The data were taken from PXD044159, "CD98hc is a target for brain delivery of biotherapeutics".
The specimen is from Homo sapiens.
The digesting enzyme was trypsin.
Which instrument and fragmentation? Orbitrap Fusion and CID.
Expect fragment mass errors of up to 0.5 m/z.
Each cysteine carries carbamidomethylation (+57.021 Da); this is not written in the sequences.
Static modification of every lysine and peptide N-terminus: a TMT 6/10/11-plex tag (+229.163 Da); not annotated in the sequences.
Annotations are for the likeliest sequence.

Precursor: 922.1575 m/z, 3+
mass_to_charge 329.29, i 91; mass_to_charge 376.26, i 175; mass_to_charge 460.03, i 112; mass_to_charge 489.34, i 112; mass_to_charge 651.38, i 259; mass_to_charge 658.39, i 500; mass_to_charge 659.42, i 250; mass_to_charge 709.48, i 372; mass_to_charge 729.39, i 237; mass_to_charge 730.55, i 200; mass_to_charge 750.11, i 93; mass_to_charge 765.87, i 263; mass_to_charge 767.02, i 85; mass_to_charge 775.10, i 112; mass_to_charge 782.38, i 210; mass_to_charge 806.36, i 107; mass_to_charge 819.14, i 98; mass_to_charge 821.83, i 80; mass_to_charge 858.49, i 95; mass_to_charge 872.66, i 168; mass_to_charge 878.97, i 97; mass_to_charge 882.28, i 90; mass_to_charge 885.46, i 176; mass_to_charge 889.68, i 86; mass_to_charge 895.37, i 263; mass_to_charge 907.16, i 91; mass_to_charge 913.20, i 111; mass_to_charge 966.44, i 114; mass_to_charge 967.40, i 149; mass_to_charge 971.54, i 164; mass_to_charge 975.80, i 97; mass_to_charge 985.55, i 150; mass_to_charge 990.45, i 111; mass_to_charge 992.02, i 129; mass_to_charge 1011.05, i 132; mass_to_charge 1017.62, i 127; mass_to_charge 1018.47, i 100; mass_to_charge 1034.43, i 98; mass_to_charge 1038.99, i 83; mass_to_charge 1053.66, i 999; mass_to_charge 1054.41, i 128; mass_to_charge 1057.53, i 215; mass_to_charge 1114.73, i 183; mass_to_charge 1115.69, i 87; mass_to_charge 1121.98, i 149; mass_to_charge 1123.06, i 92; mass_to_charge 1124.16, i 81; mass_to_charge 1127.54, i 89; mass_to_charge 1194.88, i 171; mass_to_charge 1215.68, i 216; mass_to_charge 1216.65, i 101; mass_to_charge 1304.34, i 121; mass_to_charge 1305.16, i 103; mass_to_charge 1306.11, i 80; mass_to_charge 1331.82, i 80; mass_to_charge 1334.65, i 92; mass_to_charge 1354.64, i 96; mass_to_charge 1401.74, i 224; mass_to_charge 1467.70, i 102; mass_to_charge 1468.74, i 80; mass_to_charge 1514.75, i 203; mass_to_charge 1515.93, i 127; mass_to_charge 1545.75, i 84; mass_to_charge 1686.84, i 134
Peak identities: 376.26 (y1 +K); 651.38 (y4 +GAF); 782.38 (y5 +M); 990.45 (y7 +AH); 1334.65 (y11); 885.46 (b7); 1127.54 (b9 +QN); 1331.82 (b11 +GF); 1545.75 (b13 +VD); 992.02 (b18²⁺); 1057.53 (b19²⁺ +M); 1121.98 (b21²⁺ +GA); 878.97 (b16-H2O²⁺); 985.55 (a8)
Best candidate: ELSLAAAQNGFVDSAAAHMGAFK (very high)
Modifications: only the fixed ones
Chemical formula: C117[13C]8H196N30[15N]2O36S
Calculated monoisotopic mass: 2763.4420 Da
Precursor mass error: +3.1 ppm
Matched intensity: 20%
Bonds covered: 10 of 22
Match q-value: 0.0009
Taxon: Homo sapiens
Observed mass: 2763.451 Da
Order not shown by the fragments: E1-A7, Q8-N9, G10-F11, S14-A16, A17-H18, G20-A21